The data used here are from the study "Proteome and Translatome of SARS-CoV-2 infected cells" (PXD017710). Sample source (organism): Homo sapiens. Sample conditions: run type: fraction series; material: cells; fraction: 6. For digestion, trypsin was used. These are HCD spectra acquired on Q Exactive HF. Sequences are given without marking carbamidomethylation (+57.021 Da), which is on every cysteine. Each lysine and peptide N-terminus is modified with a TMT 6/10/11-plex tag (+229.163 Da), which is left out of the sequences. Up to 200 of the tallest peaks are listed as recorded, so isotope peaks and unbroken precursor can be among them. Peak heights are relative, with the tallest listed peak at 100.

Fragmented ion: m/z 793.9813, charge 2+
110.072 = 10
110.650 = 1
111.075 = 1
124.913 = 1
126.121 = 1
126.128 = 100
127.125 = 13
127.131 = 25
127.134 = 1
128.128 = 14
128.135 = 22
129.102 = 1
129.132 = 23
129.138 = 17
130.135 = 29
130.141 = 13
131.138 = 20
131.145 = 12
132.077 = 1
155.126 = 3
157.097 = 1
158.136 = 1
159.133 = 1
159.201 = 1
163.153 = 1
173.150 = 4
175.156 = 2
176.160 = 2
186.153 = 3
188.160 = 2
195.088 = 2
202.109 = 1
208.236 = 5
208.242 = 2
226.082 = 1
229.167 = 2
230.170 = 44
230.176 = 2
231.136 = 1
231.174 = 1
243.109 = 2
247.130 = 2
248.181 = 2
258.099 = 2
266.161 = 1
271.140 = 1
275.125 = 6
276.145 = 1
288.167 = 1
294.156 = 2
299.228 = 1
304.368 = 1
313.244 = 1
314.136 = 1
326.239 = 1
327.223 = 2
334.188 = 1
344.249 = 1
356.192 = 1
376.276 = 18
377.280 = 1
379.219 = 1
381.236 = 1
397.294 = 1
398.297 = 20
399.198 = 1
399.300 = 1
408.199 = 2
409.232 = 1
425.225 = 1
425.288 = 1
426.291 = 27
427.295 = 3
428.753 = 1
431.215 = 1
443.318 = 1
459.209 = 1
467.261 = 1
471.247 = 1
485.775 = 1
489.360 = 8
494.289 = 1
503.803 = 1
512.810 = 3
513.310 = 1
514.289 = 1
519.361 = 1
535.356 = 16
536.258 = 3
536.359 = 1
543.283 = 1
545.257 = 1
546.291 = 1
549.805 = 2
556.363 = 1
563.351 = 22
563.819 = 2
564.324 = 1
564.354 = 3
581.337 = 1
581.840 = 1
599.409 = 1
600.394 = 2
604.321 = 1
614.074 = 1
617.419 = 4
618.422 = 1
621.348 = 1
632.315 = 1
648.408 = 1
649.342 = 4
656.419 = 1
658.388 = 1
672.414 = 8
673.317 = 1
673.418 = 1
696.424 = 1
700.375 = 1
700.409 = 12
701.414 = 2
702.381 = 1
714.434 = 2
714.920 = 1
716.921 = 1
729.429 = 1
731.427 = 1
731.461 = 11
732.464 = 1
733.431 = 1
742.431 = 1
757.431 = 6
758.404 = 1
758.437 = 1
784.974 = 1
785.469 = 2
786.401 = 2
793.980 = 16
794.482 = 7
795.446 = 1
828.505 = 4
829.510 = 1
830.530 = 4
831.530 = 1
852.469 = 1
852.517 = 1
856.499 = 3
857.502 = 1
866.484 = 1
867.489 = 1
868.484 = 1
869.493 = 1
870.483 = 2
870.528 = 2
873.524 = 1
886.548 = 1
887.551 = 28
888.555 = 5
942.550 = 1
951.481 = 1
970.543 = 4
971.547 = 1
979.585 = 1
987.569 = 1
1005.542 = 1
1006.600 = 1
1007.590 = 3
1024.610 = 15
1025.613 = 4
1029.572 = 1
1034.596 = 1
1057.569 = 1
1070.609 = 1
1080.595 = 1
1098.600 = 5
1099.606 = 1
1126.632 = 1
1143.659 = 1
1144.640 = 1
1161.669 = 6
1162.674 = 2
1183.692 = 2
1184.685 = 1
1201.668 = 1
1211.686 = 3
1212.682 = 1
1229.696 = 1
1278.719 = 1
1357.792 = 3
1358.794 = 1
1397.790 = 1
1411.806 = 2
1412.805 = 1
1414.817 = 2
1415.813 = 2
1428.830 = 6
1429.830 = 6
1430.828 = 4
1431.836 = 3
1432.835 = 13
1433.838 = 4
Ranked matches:
#1 PVHHGVNQLK, probability 0.99
Elemental formula: C66[13C]8H121N19[15N]2O17
Calculated mass: 1585.9458 Da
Precursor mass error: +1.4 ppm
Cleavages seen: 9 of 9
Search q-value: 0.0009
From protein: Large ribosomal subunit protein eL15 (RPL15, P61313)
Species: Homo sapiens
Precursor neutral mass: 1585.948 Da
Order taken from the database: none
Peaks accounted for: 376.28 [y1], 489.36 [y2], 617.42 [y3], 731.46 [y4], 830.53 [y5], 887.55 [y6], 1024.61 [y7], 512.81 [y7++], 1161.67 [y8], 581.34 [y8++], 327.22 [b1], 426.29 [b2], 563.35 [b3], 700.41 [b4], 757.43 [b5], 379.22 [b5++], 856.50 [b6], 428.75 [b6++], 970.54 [b7], 485.78 [b7++], 1098.60 [b8], 549.81 [b8++], 1211.69 [b9], 599.41 [y3-H2O], 600.39 [y3-NH3], 714.43 [y4-NH3], 870.53 [y6-NH3], 1007.59 [y7-NH3], 1144.64 [y8-NH3], 1080.60 [b8-H2O], 299.23 [a1], 398.30 [a2], 535.36 [a3], 672.41 [a4], 828.51 [a6], 942.55 [a7], 1070.61 [a8], 1183.69 [a9], 784.97 [p-H2O++], 785.47 [p-NH3++], 793.98 [p++], 129.10 [internal-GV-CO], 157.10 [internal-GV], 195.09 [internal-HG], 243.11 [internal-NQ], 247.13 [internal-HH-CO], 271.14 [internal-GVN], 275.13 [internal-HH], 294.16 [internal-HGV], 356.19 [internal-NQL], 399.20 [internal-GVNQ], 408.20 [internal-HGVN], 431.22 [internal-VHHG], 110.07 [immonium H], 230.17 [intact tag], 126.12 [reporter], 126.13 [reporter], 127.13 [reporter], 127.13 [reporter], 127.13 [reporter], 128.13 [reporter], 128.14 [reporter], 129.13 [reporter], 129.14 [reporter], 130.14 [reporter], 130.14 [reporter], 131.14 [reporter], 131.15 [reporter], 111.08 [immonium H isotope], 231.17 [intact tag isotope], 377.28 [y1 isotope], 399.30 [a2 isotope], 427.30 [b2 isotope], 513.31 [y7++ isotope], 536.36 [a3 isotope], 564.35 [b3 isotope], 581.84 [y8++ isotope], 618.42 [y3 isotope], 673.42 [a4 isotope], 701.41 [b4 isotope], 732.46 [y4 isotope], 758.44 [b5 isotope], 794.48 [p++ isotope], 829.51 [a6 isotope], 831.53 [y5 isotope], 857.50 [b6 isotope], 888.56 [y6 isotope], 971.55 [b7 isotope], 1025.61 [y7 isotope], 1099.61 [b8 isotope], 1162.67 [y8 isotope], 1184.69 [a9 isotope], 1212.68 [b9 isotope]